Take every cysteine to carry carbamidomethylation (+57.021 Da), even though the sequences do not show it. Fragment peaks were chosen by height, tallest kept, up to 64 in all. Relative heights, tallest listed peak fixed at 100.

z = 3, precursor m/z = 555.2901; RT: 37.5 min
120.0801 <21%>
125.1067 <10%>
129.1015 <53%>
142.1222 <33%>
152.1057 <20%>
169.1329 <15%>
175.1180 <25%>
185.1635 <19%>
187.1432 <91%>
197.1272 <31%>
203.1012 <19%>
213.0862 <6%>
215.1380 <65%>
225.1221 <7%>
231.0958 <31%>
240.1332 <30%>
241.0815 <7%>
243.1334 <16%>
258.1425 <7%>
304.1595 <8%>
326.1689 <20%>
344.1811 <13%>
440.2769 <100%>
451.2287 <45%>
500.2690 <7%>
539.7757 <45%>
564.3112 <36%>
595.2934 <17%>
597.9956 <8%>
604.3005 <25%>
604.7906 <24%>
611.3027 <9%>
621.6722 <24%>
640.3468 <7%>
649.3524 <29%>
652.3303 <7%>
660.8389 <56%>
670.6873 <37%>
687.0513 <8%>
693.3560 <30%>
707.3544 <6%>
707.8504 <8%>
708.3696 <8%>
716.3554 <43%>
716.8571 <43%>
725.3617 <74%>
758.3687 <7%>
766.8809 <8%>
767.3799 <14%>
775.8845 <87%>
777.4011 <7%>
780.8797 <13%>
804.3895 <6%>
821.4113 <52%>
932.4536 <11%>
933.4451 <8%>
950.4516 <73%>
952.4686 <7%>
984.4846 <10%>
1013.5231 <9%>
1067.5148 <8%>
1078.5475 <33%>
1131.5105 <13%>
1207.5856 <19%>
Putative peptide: LTELEKEQEIFER
Conf.: 99%
PTMs: none
Precursor mass error: +1.2 ppm
Share of listed intensity explained: 68%
Cleavages seen: 12 of 12
Source protein: RNA polymerase-associated protein RTF1 homolog (rtfo-1, G5EBY0)
Organism: Caenorhabditis elegans
Fragment matches:
120.0801 <21%> = imm. F
125.1067 <10%> = n/a
129.1015 <53%> = n/a
142.1222 <33%> = n/a
152.1057 <20%> = n/a
169.1329 <15%> = n/a
175.1180 <25%> = y1
185.1635 <19%> = n/a
187.1432 <91%> = a2
197.1272 <31%> = b2-H2O
203.1012 <19%> = int(TE-CO)
213.0862 <6%> = int(TE-H2O)
215.1380 <65%> = b2
225.1221 <7%> = int(EL-H2O)
231.0958 <31%> = int(TE)
240.1332 <30%> = int(EK-H2O)
241.0815 <7%> = n/a
243.1334 <16%> = int(EL)
258.1425 <7%> = int(EK)
304.1595 <8%> = y2
326.1689 <20%> = b3-H2O
344.1811 <13%> = b3
440.2769 <100%> = n/a
451.2287 <45%> = y3
500.2690 <7%> = int(ELEK)
539.7757 <45%> = y8++
564.3112 <36%> = y4
595.2934 <17%> = y9-H2O++
597.9956 <8%> = n/a
604.3005 <25%> = y9++
604.7906 <24%> = n/a
611.3027 <9%> = n/a
621.6722 <24%> = n/a
640.3468 <7%> = n/a
649.3524 <29%> = n/a
652.3303 <7%> = y10-NH3++
660.8389 <56%> = y10++
670.6873 <37%> = n/a
687.0513 <8%> = n/a
693.3560 <30%> = y5
707.3544 <6%> = n/a
707.8504 <8%> = n/a
708.3696 <8%> = n/a
716.3554 <43%> = y11-H2O++
716.8571 <43%> = y11-H2O++ isotope
725.3617 <74%> = y11++
758.3687 <7%> = n/a
766.8809 <8%> = y12-H2O++
767.3799 <14%> = y12-NH3++
775.8845 <87%> = y12++
777.4011 <7%> = n/a
780.8797 <13%> = n/a
804.3895 <6%> = y6-NH3
821.4113 <52%> = y6
932.4536 <11%> = n/a
933.4451 <8%> = n/a
950.4516 <73%> = y7
952.4686 <7%> = n/a
984.4846 <10%> = n/a
1013.5231 <9%> = n/a
1067.5148 <8%> = n/a
1078.5475 <33%> = y8
1131.5105 <13%> = n/a
1207.5856 <19%> = y9

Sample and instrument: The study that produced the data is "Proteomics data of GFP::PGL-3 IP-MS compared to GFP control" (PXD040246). Sample source (organism): Caenorhabditis elegans. Recorded for this sample: material: embryos; treatment: heat stress (26 °C); extract: GFP-Trap immunoprecipitation. Proteolysis: trypsin. The fragmentation method was HCD, and the measurements were made on Orbitrap Exploris 480.